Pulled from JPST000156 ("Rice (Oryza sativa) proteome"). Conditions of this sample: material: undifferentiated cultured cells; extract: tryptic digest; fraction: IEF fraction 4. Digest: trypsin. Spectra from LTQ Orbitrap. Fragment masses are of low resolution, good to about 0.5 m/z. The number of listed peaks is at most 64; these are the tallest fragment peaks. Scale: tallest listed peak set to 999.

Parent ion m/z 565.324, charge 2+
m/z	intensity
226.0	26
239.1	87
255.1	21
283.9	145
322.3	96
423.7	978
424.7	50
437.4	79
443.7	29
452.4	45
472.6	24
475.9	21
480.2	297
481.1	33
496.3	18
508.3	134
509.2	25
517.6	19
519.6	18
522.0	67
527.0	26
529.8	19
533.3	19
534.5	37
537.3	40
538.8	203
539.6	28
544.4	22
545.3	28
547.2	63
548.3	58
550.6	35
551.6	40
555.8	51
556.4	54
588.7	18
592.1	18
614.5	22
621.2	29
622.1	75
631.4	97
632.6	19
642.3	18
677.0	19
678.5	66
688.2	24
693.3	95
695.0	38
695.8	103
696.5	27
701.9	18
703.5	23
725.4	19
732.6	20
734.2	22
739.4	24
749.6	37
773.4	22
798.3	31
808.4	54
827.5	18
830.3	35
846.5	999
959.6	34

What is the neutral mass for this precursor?
The calculation (m/z − 1.00728) × 2 returns 1128.633 Da.

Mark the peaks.
322.3 y2 +FR, 437.4 y3 +D, 508.3 y4 +A, 678.5 y6 +GI, 846.5 y8 +PA, 423.7 y8^2, 959.6 y9 +L, 480.2 y9^2, 452.4 b5, 693.3 b8 +GIA, 808.4 b9 +D

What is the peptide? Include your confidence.
GLLPAGIADFR (0.99)

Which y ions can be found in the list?
y2, y3, y4, y6, y8 and y9.

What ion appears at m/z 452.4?
The signal at m/z 452.4 is annotated b5: the first 5 residues (GLLPA), charge 1+.